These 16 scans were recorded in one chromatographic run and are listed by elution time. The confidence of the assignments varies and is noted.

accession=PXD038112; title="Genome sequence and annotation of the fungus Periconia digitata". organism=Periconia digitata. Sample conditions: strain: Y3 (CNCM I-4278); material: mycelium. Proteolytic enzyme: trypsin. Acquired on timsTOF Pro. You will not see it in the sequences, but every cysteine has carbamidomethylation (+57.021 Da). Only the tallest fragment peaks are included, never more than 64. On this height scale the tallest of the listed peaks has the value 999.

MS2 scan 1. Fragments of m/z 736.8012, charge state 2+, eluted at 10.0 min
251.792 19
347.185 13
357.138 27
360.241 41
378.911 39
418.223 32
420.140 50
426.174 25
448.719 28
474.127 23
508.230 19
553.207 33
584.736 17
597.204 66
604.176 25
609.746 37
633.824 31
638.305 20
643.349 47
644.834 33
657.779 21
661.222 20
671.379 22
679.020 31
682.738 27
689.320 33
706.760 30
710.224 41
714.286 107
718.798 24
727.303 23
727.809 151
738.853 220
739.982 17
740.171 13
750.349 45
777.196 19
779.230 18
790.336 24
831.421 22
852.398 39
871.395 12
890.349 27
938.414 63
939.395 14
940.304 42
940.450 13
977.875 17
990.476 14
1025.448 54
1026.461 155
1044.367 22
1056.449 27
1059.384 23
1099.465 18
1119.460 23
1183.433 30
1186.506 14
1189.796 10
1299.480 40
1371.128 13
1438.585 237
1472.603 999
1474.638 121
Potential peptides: {"ASECSSTNDQFAR": "strong"}
Fragment matches: 750.349 (y6), 938.414 (y8), 1025.448 (y9), 657.779 (y11++), 584.736 (y10-NH3++), 727.809 (precursor-H2O++), 1472.603 (precursor)

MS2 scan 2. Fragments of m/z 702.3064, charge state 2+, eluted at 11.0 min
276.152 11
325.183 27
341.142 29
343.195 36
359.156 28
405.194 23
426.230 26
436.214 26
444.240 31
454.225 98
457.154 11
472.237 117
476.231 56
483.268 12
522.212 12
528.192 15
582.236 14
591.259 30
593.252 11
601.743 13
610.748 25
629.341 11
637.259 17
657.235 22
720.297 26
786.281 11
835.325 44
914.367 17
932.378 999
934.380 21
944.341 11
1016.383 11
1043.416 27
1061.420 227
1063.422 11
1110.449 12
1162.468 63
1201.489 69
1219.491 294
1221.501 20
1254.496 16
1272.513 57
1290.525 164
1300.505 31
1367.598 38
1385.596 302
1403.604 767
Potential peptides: {"LAGTEPDEDAEEK": "very strong"}
Fragment matches: 276.152 (y2), 405.194 (y3), 476.231 (y4), 591.259 (y5), 720.297 (y6), 835.325 (y7), 932.378 (y8), 1061.420 (y9), 1162.468 (y10), 1219.491 (y11), 1290.525 (y12), 343.195 (b4), 472.237 (b5), 914.367 (y8-H2O), 1043.416 (y9-H2O), 522.212 (y9-H2O++), 1272.513 (y12-H2O), 637.259 (y12-NH3++), 325.183 (b4-H2O), 454.225 (b5-H2O), 1110.449 (b11-H2O), 444.240 (a5), 1403.604 (precursor), 359.156 (int. AGTE), 457.154 (int. PDED), 528.192 (int. PDEDA), 657.235 (int. PDEDAE)

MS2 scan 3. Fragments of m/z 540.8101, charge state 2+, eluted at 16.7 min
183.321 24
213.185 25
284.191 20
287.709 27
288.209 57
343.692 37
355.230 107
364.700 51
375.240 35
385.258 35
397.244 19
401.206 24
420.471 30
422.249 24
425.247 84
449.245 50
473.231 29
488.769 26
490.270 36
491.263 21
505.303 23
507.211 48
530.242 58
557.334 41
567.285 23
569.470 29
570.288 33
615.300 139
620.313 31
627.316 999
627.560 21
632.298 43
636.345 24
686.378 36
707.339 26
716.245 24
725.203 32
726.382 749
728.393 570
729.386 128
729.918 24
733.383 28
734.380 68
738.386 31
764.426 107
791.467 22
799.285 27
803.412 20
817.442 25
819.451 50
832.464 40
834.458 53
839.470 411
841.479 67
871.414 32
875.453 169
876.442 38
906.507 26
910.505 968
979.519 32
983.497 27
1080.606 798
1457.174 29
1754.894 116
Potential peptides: {"AVALVHDLSR": "very strong"}
Fragment matches: 375.240 (y3), 490.270 (y4), 627.316 (y5), 726.382 (y6), 839.470 (y7), 910.505 (y8), 505.303 (y9++), 355.230 (b4), 906.507 (b9), 473.231 (y4-NH3), 1080.606 (precursor)

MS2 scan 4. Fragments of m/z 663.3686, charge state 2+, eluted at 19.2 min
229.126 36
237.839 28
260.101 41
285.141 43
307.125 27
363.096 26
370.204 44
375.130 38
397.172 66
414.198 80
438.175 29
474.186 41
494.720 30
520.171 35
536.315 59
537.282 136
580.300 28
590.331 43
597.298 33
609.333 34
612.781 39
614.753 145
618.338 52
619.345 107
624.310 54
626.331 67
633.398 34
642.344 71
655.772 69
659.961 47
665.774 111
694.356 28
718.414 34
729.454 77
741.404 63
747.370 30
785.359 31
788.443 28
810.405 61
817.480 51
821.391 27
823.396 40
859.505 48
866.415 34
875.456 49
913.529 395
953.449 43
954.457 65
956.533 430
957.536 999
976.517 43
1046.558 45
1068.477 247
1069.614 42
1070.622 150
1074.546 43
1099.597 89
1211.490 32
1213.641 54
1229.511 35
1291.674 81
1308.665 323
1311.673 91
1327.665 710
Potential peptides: {"GAQLPAAVTTTPAK": "strong"}
Fragment matches: 618.338 (y6), 788.443 (y8), 956.533 (y10), 1069.614 (y11), 370.204 (b4), 609.333 (b7), 590.331 (y12-H2O++), 229.126 (a3)

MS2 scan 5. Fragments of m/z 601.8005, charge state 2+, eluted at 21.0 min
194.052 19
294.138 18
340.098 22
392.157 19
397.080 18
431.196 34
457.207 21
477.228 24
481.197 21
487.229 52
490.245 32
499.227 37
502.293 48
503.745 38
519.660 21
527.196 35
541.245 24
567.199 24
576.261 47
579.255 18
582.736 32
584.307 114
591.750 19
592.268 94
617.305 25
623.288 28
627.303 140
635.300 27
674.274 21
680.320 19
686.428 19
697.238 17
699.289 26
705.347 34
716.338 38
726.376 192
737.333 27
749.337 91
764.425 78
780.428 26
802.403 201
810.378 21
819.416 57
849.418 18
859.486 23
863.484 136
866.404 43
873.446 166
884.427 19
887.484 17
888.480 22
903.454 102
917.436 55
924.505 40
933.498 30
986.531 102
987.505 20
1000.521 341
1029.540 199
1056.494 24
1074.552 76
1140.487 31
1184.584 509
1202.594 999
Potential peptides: {"ESLFVHDIDK": "strong"}
Fragment matches: 490.245 (y4), 627.303 (y5), 726.376 (y6), 873.446 (y7), 986.531 (y8), 477.228 (b4), 1056.494 (b9), 810.378 (b7-H2O), 1202.594 (precursor)

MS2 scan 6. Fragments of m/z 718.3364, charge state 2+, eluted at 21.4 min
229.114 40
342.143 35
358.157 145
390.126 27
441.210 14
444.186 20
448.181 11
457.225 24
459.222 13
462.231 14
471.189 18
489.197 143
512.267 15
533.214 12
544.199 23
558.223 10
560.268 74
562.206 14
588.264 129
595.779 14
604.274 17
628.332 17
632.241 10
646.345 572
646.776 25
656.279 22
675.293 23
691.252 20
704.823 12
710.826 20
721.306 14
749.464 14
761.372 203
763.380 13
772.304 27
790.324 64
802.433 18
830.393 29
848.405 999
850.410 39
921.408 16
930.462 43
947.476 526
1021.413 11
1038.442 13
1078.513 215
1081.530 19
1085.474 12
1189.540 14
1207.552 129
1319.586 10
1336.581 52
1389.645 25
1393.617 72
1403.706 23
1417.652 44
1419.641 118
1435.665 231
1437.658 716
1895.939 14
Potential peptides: {"VEEMVSDPSSSLR": "very strong"}
Fragment matches: 646.345 (y6), 761.372 (y7), 848.405 (y8), 947.476 (y9), 1078.513 (y10), 1207.552 (y11), 604.274 (y11++), 1336.581 (y12), 229.114 (b2), 358.157 (b3), 489.197 (b4), 588.264 (b5), 675.293 (b6), 790.324 (b7), 628.332 (y6-H2O), 830.393 (y8-H2O), 1189.540 (y11-H2O), 1319.586 (y12-NH3), 471.189 (b4-H2O), 772.304 (b7-H2O), 560.268 (a5), 1435.665 (precursor), 390.126 (int. EEM)

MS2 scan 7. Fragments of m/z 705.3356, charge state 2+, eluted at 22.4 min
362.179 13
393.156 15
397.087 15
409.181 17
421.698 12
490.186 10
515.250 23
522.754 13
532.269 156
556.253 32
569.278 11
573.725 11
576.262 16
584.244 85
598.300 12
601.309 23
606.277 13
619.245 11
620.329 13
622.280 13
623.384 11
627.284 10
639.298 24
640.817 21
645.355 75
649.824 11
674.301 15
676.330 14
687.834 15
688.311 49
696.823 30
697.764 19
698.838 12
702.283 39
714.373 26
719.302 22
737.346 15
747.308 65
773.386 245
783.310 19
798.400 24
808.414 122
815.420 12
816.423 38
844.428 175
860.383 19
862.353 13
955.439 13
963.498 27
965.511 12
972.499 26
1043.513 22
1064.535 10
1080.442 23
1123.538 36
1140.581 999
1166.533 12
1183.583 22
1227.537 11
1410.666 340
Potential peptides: {"EPNNFYLPSSNK": "strong"}
Fragment matches: 532.269 (y5), 645.355 (y6), 808.414 (y7), 1183.583 (y10), 640.817 (y11++), 515.250 (y5-NH3), 1166.533 (y10-NH3), 584.244 (b5-H2O), 747.308 (b6-H2O), 860.383 (b7-H2O), 696.823 (precursor-NH3++)

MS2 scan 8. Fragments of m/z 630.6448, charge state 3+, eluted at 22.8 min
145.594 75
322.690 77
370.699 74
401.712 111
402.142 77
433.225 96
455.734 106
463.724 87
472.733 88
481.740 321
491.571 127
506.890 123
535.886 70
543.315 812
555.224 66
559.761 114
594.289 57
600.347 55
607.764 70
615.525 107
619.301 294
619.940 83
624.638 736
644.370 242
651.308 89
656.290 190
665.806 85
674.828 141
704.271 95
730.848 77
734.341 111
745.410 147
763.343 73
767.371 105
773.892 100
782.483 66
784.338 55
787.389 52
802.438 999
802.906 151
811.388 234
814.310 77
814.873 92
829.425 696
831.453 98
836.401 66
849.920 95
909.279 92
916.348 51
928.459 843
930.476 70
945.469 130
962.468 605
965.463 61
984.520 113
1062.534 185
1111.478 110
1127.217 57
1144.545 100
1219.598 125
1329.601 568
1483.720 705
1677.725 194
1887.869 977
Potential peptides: {"LRDEIDSVCGTTPGLTR": "strong"}
Fragment matches: 543.315 (y5), 644.370 (y6), 322.690 (y6++), 745.410 (y7), 802.438 (y8), 962.468 (y9), 481.740 (y9++), 928.459 (b8), 472.733 (y9-H2O++), 811.388 (b7-H2O), 455.734 (b8-H2O++), 1329.601 (b12-H2O), 665.806 (b12-NH3++), 849.920 (b16-NH3++), 624.638 (precursor-H2O+++), 945.469 (precursor++)

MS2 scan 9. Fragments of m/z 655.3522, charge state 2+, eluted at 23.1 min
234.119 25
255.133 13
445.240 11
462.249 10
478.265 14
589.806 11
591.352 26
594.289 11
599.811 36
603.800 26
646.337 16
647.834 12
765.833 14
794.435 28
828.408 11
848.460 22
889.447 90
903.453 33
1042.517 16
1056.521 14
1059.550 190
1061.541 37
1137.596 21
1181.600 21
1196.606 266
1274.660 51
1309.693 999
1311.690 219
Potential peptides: {"IHGLGLQEVGMR": "strong"}
Fragment matches: 462.249 (y4), 889.447 (y8), 445.240 (y8++), 1059.550 (y10), 1196.606 (y11), 478.265 (b5), 591.352 (b6), 848.460 (b8), 1042.517 (y10-NH3), 589.806 (y11-H2O++), 646.337 (precursor-H2O++), 1309.693 (precursor)

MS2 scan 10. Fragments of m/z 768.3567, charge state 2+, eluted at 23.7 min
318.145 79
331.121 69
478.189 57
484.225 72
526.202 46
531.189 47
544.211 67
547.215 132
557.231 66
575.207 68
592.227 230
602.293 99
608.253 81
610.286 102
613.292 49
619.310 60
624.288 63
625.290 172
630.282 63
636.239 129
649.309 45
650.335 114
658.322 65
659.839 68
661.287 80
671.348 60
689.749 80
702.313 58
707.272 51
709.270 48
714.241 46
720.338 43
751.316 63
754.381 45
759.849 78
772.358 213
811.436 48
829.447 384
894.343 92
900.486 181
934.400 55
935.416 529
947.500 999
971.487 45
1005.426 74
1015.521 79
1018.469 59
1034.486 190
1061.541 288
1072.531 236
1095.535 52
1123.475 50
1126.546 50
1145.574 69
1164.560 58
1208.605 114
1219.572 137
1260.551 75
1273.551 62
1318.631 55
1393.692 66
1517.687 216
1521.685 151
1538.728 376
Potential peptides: {"YGGWGDAPTSQLQR": "strong"}
Fragment matches: 829.447 (y7), 900.486 (y8), 1015.521 (y9), 1072.531 (y10), 658.322 (y12++), 636.239 (b6), 707.272 (b7), 811.436 (y7-H2O), 649.309 (y12-H2O++), 759.849 (precursor-NH3++)

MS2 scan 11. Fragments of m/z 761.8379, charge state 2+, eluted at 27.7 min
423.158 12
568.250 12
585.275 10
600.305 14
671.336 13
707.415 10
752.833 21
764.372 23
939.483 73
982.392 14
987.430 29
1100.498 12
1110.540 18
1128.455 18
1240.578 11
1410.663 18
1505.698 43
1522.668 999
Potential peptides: {"[Acetyl]-AGDHLSNDEFFTK": "strong"}
Fragment matches: 671.336 (y5), 987.430 (y8), 423.158 (b4), 1128.455 (b10), 752.833 (precursor-H2O++)

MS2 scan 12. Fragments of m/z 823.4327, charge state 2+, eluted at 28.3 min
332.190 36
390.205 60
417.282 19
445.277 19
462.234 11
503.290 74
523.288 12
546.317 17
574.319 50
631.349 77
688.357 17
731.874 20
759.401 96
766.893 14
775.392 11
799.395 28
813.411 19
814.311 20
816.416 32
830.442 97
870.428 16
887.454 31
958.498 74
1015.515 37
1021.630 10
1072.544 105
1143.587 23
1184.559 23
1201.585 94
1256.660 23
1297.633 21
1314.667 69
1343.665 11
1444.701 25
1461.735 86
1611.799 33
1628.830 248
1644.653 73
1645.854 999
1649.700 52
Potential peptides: {"IAFLENQAQQLQSR": "very strong"}
Fragment matches: 390.205 (y3), 503.290 (y4), 631.349 (y5), 759.401 (y6), 830.442 (y7), 958.498 (y8), 1072.544 (y9), 1201.585 (y10), 1314.667 (y11), 1461.735 (y12), 766.893 (y13++), 332.190 (b3), 445.277 (b4), 574.319 (b5), 688.357 (b6), 816.416 (b7), 887.454 (b8), 1015.515 (b9), 1256.660 (b11), 813.411 (y7-NH3), 1184.559 (y10-NH3), 1297.633 (y11-NH3), 1444.701 (y12-NH3), 799.395 (b7-NH3), 870.428 (b8-NH3), 417.282 (a4), 1645.854 (precursor)

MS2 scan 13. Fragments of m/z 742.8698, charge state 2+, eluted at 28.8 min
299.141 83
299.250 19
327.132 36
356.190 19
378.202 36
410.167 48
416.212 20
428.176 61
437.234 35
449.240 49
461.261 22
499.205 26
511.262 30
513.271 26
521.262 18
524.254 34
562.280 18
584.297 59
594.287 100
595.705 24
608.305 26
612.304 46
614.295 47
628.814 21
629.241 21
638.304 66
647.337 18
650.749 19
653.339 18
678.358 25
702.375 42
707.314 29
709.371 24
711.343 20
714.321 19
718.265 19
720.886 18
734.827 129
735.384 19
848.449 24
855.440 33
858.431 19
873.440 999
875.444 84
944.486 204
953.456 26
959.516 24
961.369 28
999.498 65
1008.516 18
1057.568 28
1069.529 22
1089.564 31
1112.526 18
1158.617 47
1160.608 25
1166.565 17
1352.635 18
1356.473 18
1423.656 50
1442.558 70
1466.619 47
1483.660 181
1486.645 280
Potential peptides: {"YYTLAPPTGSVMGK": "strong"}
Fragment matches: 873.440 (y9), 437.234 (y9++), 944.486 (y10), 1057.568 (y11), 1158.617 (y12), 327.132 (b2), 428.176 (b3), 612.304 (b5), 855.440 (y9-H2O), 410.167 (b3-H2O), 594.287 (b5-H2O), 299.141 (a2), 378.202 (int. YTL), 449.240 (int. YTLA)

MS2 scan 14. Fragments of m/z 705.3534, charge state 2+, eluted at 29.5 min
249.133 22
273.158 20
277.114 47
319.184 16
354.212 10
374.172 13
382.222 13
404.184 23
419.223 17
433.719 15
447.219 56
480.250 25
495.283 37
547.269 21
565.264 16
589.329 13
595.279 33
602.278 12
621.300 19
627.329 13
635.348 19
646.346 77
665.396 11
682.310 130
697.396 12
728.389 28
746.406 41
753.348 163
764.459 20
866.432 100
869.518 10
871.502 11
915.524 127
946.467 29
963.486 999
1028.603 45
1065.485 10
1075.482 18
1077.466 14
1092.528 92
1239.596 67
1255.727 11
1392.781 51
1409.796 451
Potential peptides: {"AVFEPLASDYAAR": "very strong"}
Fragment matches: 480.250 (y4), 595.279 (y5), 682.310 (y6), 753.348 (y7), 866.432 (y8), 433.719 (y8++), 963.486 (y9), 1092.528 (y10), 1239.596 (y11), 447.219 (b4), 728.389 (b7), 946.467 (y9-NH3), 1075.482 (b10-H2O), 419.223 (a4), 277.114 (int. FE)

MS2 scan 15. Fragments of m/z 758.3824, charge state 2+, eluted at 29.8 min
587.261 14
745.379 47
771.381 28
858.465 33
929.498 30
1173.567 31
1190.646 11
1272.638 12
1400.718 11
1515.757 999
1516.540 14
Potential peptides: {"DKVDEAIAALDEAR": "strong"}
Fragment matches: 745.379 (y7), 858.465 (y8), 929.498 (y9), 1173.567 (y11), 1272.638 (y12), 1400.718 (y13), 587.261 (b5), 771.381 (b7), 1515.757 (precursor)

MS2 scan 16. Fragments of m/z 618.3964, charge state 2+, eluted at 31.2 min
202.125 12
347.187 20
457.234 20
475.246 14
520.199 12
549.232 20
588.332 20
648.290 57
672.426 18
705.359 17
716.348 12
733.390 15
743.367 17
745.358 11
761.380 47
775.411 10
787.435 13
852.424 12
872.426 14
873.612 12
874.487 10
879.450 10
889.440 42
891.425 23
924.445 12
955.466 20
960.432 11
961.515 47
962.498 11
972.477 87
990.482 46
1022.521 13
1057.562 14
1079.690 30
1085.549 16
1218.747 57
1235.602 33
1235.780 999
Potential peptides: {"RPLILQLINR": "weak"}
Fragment matches: 1079.690 (y9)